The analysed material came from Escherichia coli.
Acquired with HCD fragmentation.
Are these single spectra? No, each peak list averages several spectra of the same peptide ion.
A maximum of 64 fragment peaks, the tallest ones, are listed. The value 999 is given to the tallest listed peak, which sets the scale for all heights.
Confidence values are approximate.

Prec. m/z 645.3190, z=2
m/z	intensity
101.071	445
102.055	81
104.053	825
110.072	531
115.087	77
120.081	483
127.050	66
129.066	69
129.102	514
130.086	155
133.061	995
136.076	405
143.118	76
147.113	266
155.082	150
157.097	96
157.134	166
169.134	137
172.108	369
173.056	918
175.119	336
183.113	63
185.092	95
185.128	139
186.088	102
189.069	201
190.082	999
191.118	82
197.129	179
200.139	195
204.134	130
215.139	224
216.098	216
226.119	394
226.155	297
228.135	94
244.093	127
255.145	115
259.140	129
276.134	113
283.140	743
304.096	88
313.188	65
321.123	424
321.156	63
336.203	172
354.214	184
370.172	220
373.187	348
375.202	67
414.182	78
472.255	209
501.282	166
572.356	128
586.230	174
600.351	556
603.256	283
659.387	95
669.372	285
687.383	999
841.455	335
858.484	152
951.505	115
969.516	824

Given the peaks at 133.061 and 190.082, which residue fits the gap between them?
The peaks are 57.021 apart, matching glycine (G) with residue mass 57.021.

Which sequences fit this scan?
KPQFVSPGQMGN
Confidence: secure
Not ruled out: none found

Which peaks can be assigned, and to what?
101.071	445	Imm-Q
102.055	81	unassigned
104.053	825	Imm-M
110.072	531	unassigned
115.087	77	unassigned
120.081	483	Imm-F
127.050	66	unassigned
129.066	69	unassigned
129.102	514	unassigned
130.086	155	unassigned
133.061	995	y1
136.076	405	unassigned
143.118	76	unassigned
147.113	266	unassigned
155.082	150	PG internal
157.097	96	SP-CO internal
157.134	166	unassigned
169.134	137	unassigned
172.108	369	unassigned
173.056	918	y2-NH3
175.119	336	unassigned
183.113	63	unassigned
185.092	95	SP internal
185.128	139	unassigned
186.088	102	GQ internal
189.069	201	MG internal
190.082	999	y2
191.118	82	unassigned
197.129	179	unassigned
200.139	195	unassigned
204.134	130	unassigned
215.139	224	unassigned
216.098	216	unassigned
226.119	394	PQ internal
226.155	297	b2
228.135	94	unassigned
244.093	127	unassigned
255.145	115	unassigned
259.140	129	unassigned
276.134	113	QF internal
283.140	743	PGQ internal
304.096	88	y3-NH3
313.188	65	unassigned
321.123	424	y3
321.156	63	unassigned
336.203	172	b3-H2O
354.214	184	b3
370.172	220	SPGQ internal
373.187	348	PQF internal
375.202	67	QFV internal
414.182	78	PGQM internal
472.255	209	PQFV internal
501.282	166	b4
572.356	128	a5
586.230	174	y6-NH3
600.351	556	b5
603.256	283	y6
659.387	95	a6
669.372	285	b6-H2O
687.383	999	b6
841.455	335	b8
858.484	152	unassigned
951.505	115	b9-H2O
969.516	824	b9

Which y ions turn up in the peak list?
y1, y2, y3 and y6.

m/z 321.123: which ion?
The annotation at m/z 321.123 is y3, which stands for the last 3 residues (MGN), charge 1+.

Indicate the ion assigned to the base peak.
The peak at m/z 190.082 belongs to y2, i.e. the last 2 residues (GN), charge 1+.